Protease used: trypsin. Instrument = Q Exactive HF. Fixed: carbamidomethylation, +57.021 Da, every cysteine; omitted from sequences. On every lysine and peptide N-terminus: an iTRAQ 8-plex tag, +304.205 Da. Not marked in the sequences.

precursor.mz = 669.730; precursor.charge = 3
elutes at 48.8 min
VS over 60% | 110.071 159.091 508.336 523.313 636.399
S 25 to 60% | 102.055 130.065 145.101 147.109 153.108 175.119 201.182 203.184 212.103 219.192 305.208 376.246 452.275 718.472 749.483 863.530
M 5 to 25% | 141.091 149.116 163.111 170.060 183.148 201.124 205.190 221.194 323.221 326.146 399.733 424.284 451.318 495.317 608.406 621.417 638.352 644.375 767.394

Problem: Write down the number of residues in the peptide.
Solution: It contains 13 residues.

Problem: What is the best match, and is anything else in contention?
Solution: AFILNTPNNPLGK
ID confidence: confident

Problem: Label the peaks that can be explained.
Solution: 305.208 -> intact tag | 326.146 -> internal PNN | 376.246 -> b1 | 451.318 -> y1 | 495.317 -> a2 | 508.336 -> y2 | 523.313 -> b2 | 608.406 -> a3 | 621.417 -> y3 | 636.399 -> b3 | 718.472 -> y4 | 749.483 -> b4 | 863.530 -> b5

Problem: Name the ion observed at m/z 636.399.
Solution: m/z 636.399 corresponds to b3, i.e. the first 3 residues (AFI), charge 1+.

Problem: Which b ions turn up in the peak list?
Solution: b1, b2, b3, b4 and b5.

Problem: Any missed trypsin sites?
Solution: Missed sites: 0.

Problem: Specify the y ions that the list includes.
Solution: y1, y2, y3 and y4.